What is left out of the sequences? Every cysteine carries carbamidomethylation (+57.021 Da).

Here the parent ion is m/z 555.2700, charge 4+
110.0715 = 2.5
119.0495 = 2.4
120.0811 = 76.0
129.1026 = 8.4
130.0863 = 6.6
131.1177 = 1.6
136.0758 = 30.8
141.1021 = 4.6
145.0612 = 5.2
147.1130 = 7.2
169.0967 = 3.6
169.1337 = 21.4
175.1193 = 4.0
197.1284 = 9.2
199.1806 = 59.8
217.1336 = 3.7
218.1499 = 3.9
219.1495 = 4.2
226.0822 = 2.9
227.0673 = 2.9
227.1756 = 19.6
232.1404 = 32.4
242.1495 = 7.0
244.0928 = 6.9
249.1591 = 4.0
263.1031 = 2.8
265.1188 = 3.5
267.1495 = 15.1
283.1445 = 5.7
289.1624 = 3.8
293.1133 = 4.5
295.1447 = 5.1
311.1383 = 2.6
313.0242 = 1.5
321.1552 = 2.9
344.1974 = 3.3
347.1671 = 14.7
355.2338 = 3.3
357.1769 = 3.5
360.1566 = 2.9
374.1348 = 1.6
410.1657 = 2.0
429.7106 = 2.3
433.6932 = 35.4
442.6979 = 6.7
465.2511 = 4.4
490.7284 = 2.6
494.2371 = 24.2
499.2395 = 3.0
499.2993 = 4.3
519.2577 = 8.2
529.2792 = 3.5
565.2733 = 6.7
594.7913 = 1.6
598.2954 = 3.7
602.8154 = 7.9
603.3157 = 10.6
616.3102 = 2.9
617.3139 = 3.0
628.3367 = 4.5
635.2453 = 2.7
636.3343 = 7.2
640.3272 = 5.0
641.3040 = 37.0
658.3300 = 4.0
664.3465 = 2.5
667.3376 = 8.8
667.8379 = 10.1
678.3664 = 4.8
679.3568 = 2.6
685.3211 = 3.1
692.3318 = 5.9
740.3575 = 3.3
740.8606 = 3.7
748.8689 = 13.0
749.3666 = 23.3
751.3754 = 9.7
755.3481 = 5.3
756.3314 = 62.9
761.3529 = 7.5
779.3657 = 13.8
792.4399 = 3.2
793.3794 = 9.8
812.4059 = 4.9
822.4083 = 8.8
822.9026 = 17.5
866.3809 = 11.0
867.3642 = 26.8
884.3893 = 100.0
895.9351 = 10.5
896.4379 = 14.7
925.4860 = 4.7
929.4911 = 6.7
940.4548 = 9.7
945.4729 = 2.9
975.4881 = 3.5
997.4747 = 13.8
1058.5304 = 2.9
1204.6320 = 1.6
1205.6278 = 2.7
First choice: SGSPVFFYEFQHRPSSFAK
Match confidence: fairly high
Chemical formula: C105H144N26O28 | Precursor mass error: -6.1 ppm | Source protein: Carboxylesterase 3 (CES3, Q6UWW8) | Position in protein: 432-450 | Organism: Homo sapiens | Measured neutral mass: 2217.051 Da | Stretches of unproven order: S1-G2, S3-P4, P14-F17
Annotated peaks: {"H immonium": 110.0715, "F immonium": 120.0811, "y1-H2O": 129.1026, "y1-NH3": 130.0863, "Y immonium": 136.0758, "b2": 145.0612, "y1": 147.1130, "y2": 218.1499, "b4-H2O": 311.1383, "PVF internal": 344.1974, "y8++": 465.2511, "y17++++": 519.2577, "y9++": 529.2792, "y10++": 602.8154, "y10++ isotope": 603.3157, "y6": 636.3343, "y11-H2O++": 658.3300, "y11++": 667.3376, "y11++ isotope": 667.8379, "y12-NH3++": 740.3575, "y12-NH3++ isotope": 740.8606, "y12++": 748.8689, "y12++ isotope": 749.3666, "y7": 792.4399, "y13++": 822.4083, "y14++": 895.9351, "y14++ isotope": 896.4379, "y8": 929.4911, "y15++": 945.4729, "y10": 1204.6320}

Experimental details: Species of origin: Homo sapiens. Fragmentation mode: HCD.